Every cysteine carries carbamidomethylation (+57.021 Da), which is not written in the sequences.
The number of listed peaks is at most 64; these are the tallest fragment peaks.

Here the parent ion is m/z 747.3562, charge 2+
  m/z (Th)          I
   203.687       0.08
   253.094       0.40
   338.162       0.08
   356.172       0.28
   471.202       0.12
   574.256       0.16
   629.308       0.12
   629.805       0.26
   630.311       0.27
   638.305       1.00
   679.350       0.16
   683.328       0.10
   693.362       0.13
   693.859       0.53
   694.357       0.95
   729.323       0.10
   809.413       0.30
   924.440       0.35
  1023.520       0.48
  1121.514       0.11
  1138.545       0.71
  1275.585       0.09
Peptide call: FAHDVDEETFRK (0.90)
Calculated monoisotopic mass: 1492.6947 Da | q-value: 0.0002 | Protein: UDP-3-O-acyl-N-acetylglucosamine deacetylase (lpxC, Q57C85) | Neutral mass: 1492.698 Da
Peak annotations:
253.09 HD internal
338.16 b_3-H2O
356.17 b_3
471.20 b_4
629.31 y_10-H2O 2+
638.31 y_10 2+
809.41 y_6
924.44 y_7
1023.52 y_8
1121.51 y_9-NH3
1138.55 y_9
1275.59 y_10

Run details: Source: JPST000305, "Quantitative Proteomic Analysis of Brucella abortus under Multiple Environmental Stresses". The sample was taken from Brucella abortus. Sample details: strain: 104-M; material: cells. Protease: trypsin. The instrument used was Q Exactive.